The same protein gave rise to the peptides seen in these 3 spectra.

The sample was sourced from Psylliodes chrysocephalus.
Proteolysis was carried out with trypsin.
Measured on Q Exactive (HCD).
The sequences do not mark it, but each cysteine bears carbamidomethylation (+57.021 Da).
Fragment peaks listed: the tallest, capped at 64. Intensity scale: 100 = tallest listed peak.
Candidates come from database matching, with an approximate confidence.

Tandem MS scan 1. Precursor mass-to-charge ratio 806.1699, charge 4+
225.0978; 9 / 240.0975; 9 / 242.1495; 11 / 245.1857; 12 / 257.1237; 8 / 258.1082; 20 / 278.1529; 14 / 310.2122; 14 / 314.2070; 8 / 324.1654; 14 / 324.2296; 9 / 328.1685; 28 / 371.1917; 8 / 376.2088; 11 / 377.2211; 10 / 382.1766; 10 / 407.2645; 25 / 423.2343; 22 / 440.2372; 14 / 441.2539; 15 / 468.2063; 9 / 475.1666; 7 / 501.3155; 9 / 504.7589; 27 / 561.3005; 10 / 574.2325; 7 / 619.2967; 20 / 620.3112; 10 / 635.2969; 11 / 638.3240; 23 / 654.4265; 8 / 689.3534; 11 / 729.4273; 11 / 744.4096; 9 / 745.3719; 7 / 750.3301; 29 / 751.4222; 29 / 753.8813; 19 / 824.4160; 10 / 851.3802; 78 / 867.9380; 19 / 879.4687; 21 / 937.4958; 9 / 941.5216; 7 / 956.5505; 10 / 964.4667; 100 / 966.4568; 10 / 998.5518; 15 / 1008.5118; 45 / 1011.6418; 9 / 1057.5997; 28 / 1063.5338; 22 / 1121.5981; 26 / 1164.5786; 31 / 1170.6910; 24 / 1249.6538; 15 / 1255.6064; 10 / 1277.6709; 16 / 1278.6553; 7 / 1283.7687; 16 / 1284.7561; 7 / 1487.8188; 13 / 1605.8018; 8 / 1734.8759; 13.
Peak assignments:
b2: 225.0978
int. QE-H2O: 240.0975
int. QL: 242.1495
int. QQ: 257.1237
int. QE: 258.1082
y2: 278.1529
int. LTV: 314.2070
b3: 324.1654
int. PIL: 324.2296
int. LQE: 371.1917
b7++: 376.2088
y3: 377.2211
b4: 423.2343
b8++: 440.2372
int. TDEE: 475.1666
b9++: 504.7589
b10++: 561.3005
b6-H2O: 620.3112
b6: 638.3240
b12++: 689.3534
y13++: 744.4096
b13-NH3++: 745.3719
y6: 750.3301
b13++: 753.8813
y7: 851.3802
b15++: 867.9380
b8: 879.4687
y8: 964.4667
b9: 1008.5118
y9: 1063.5338
b10: 1121.5981
y10: 1164.5786
b11: 1249.6538
y11: 1277.6709
b15: 1734.8759
Interpretation: SHVVSQLQELQQEVEPILTVITDEEVMK 99%
Probable co-eluting peptide: MPVILTNLIDNLVR [z=2] - b3 328.1685, b4 441.2539, y4 501.3155, y6 729.4273, y8 956.5505, y9 1057.5997, y10 1170.6910, y11 1283.7687

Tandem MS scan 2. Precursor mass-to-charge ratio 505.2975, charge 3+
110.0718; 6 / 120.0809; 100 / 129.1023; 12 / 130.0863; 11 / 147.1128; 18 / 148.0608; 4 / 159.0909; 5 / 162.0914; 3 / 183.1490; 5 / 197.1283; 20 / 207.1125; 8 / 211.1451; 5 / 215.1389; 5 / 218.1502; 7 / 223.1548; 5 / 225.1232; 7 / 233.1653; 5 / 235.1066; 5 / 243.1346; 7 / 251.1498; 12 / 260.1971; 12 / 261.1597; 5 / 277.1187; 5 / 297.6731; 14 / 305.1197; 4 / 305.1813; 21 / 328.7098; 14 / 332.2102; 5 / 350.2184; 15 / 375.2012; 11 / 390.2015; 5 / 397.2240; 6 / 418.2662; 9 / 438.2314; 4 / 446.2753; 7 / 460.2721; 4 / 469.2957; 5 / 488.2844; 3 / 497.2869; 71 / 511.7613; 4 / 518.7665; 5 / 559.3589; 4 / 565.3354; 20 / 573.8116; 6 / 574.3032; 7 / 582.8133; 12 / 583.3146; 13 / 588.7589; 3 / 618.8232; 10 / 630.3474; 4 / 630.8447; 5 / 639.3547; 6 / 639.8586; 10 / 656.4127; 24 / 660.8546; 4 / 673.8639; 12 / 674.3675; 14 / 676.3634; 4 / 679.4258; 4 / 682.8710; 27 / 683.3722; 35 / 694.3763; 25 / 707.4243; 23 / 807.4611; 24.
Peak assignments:
H immonium: 110.0718
F immonium: 120.0809
y1-H2O: 129.1023
y1-NH3: 130.0863
y1: 147.1128
int. PL-CO: 183.1490
int. PL: 211.1451
int. LE-CO: 215.1389
y2: 218.1502
a2: 223.1548
int. LE-H2O: 225.1232
int. FL-CO: 233.1653
int. LE: 243.1346
b2: 251.1498
int. FL: 261.1597
int. EF: 277.1187
b5++: 297.6731
y3: 305.1813
b3-H2O: 332.2102
b3: 350.2184
int. LEF: 390.2015
y4: 418.2662
a4: 469.2957
b4: 497.2869
y5: 565.3354
y6-H2O: 676.3634
a6: 679.4258
y6: 694.3763
b6: 707.4243
y7: 807.4611
Interpretation: HLVFPLLEFLSAK 99%

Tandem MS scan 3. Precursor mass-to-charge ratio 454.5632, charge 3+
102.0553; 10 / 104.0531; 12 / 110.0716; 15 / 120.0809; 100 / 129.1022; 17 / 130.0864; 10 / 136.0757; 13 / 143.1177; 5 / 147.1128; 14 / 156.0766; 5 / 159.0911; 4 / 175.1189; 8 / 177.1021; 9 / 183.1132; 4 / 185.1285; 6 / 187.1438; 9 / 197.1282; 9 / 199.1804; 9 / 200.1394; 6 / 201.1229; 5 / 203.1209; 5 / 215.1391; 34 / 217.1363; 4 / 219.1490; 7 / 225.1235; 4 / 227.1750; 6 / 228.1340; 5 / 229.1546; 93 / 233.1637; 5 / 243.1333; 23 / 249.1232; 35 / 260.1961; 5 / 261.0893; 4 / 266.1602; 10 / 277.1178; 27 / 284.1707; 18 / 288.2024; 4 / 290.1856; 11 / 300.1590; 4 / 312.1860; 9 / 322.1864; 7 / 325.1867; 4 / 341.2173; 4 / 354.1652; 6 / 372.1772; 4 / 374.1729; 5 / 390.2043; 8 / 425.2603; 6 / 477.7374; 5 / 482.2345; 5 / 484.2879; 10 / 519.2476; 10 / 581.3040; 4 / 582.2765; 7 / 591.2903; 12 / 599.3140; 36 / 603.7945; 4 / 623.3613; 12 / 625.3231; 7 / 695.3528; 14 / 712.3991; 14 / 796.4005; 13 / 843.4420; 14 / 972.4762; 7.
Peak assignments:
E immonium: 102.0553
M immonium: 104.0531
H immonium: 110.0716
F immonium: 120.0809
y1-H2O: 129.1022
y1-NH3: 130.0864
y1: 147.1128
int. SL-H2O: 183.1132
int. SL: 201.1229
int. EI-CO: 215.1391
int. EI-H2O: 225.1235
int. EI: 243.1333
a2: 249.1232
int. EM: 261.0893
y2-H2O: 266.1602
b2: 277.1178
y2: 284.1707
y5++: 300.1590
int. EIE-H2O: 354.1652
int. EIE: 372.1772
int. IEM: 374.1729
b3: 390.2043
y8-H2O++: 477.7374
y4: 484.2879
b4: 519.2476
y5-H2O: 581.3040
y5: 599.3140
y6: 712.3991
y7: 843.4420
y8: 972.4762
Interpretation: FEIEMIDSLHK 99%

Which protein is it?
Eukaryotic translation initiation factor 3 subunit E (PSYICH_LOCUS14925, A0A9P0D885).

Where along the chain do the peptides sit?
HLVFPLLEFLSAK (17-29), SHVVSQLQELQQEVEPILTVITDEEVMK (76-103), FEIEMIDSLHK (124-134).

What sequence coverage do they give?
52 of the 440 residues, or 12%.